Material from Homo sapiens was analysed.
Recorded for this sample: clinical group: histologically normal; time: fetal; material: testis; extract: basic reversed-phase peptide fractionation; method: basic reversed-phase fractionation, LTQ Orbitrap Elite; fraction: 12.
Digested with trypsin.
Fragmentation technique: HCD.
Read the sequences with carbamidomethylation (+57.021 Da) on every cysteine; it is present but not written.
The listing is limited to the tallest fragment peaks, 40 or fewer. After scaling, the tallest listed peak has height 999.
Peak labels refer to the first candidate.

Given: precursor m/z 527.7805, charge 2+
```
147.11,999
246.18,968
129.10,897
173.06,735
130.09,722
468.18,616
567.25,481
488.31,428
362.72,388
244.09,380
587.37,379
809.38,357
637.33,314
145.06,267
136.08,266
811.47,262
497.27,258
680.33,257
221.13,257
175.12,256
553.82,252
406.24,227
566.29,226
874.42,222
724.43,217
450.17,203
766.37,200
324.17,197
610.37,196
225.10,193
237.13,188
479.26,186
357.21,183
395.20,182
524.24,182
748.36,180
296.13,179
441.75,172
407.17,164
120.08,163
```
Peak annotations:
y1: 147.11
y2: 246.18
y1-H2O: 129.10
b1: 173.06
y1-NH3: 130.09
b4: 468.18
b5: 567.25
y4: 488.31
y6++: 362.72
b2: 244.09
y5: 587.37
b7: 809.38
a1: 145.06
y7: 811.47
b6: 680.33
y7++: 406.24
y6: 724.43
b4-H2O: 450.17
SHV internal: 324.17
SH internal: 225.10
HV internal: 237.13
HVLE internal: 479.26
y3-H2O: 357.21
ASHV internal: 395.20
ASH internal: 296.13
y8++: 441.75
Candidate: [Carbamyl]-EASHVLEVK
Conf.: almost certain
PTMs: carbamylation on the N-terminus
Bond coverage: 8 of 8
Source protein: Serine/threonine-protein kinase MRCK beta (CDC42BPB, Q9Y5S2)
Residues: 705-713
Taxon: Homo sapiens
Neutral mass: 1053.546 Da